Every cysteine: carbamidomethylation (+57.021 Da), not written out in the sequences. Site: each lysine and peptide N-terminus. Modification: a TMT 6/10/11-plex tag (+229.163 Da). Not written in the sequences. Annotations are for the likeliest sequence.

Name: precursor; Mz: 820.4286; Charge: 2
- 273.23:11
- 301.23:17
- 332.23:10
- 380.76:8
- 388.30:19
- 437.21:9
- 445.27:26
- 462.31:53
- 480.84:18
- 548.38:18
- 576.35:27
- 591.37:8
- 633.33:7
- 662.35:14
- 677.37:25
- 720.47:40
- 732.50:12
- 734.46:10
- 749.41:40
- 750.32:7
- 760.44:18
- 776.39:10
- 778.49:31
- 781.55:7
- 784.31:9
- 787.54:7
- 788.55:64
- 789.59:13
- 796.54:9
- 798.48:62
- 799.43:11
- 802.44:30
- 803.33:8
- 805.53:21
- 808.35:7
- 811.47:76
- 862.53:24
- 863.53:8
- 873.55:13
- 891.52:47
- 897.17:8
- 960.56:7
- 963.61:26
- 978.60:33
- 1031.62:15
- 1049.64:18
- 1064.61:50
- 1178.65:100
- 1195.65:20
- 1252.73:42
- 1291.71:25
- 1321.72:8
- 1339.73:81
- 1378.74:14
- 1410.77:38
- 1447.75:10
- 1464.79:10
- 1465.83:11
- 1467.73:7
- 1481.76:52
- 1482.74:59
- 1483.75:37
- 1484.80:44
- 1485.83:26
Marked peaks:
y4	462.31
y5 +E	591.37
y6 +A	662.35
y7 +S	749.41
y8 +L	862.53
y9 +T	963.61
y10 +T	1064.61
y11 +M	1195.65
y12 +G	1252.73
y13 +S	1339.73
b1 +A	301.23
b2 +S	388.30
b3 +G	445.27
b4 +M	576.35
b5 +T	677.37
b6 +T	778.49
b7 +L	891.52
b8 +S	978.60
b9 +A	1049.64
b10 +E	1178.65
b11 +L	1291.71
b12 +S	1378.74
b13 +S	1465.83
y3-17	332.23
y13-18	1321.72
b6-18	760.44
b7-18	873.55
b8-18	960.56
b9-18	1031.62
b13-18	1447.75
a1	273.23
a4	548.38
p-18^2	811.47
y7+i	750.32
y8+i	863.53
Interpretation: ASGMTTLSAELSSR
Reliability: secure
Mods: only the fixed ones | Elemental formula: C64[13C]4H119N18[15N]O25S | Calculated monoisotopic mass: 1638.8450 Da | Error: -1.4 ppm | Intensity explained: 60% | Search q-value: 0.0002 | From protein: Runt-related transcription factor 1 (RUNX1, Q01196) | Location: 280-293 | Residues whose order the peaks leave open: none

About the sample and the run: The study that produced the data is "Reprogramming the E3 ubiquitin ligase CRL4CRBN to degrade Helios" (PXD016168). Source organism: Homo sapiens. Experimental condition: run type: fraction series; strain: Jurkat; material: cells; health: T-cell acute lymphoblastic leukemia cell line; time: 4 hours; tmt channels: vehicle (DMSO) x3, ALV1 1 µM, ALV2 1 µM; fraction: 22. Protease for the digest: trypsin. Mass spectrometer Orbitrap Fusion Lumos, fragmentation CID. Low-resolution MS/MS; allow 0.5 m/z on fragment masses.